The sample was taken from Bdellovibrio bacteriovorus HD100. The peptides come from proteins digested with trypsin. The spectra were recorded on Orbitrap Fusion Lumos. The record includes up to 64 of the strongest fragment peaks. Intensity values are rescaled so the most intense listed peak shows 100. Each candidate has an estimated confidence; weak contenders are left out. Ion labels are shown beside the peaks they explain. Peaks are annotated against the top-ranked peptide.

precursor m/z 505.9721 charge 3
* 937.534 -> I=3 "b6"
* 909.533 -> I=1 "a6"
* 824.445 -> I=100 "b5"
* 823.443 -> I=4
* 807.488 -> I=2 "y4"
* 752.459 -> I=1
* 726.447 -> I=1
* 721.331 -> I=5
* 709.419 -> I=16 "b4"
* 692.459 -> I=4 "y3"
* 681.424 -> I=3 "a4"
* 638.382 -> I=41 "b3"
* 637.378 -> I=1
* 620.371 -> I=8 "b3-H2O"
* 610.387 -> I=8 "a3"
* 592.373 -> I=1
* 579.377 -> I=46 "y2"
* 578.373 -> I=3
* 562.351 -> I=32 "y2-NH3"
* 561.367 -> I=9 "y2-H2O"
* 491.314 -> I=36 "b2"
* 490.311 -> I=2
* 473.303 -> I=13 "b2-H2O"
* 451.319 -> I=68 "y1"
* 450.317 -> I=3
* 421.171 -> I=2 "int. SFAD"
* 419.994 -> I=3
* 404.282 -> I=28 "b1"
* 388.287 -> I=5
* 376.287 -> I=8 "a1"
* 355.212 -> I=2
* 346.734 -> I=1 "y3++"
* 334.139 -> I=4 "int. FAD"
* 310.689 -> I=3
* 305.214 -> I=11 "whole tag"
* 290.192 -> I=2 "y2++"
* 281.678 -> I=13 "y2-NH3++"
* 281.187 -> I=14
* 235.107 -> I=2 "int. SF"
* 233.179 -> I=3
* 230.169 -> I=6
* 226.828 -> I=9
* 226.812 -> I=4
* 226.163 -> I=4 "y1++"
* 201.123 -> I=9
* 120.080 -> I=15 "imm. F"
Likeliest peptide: (tmtpro)-VSFADIQK(tmtpro)
Conf.: almost certain, 99%
Mods: a TMTpro tag on the N-terminus and a TMTpro tag on K8
Backbone bonds with an ion: 7 of 7
Measured neutral mass: 1514.894 Da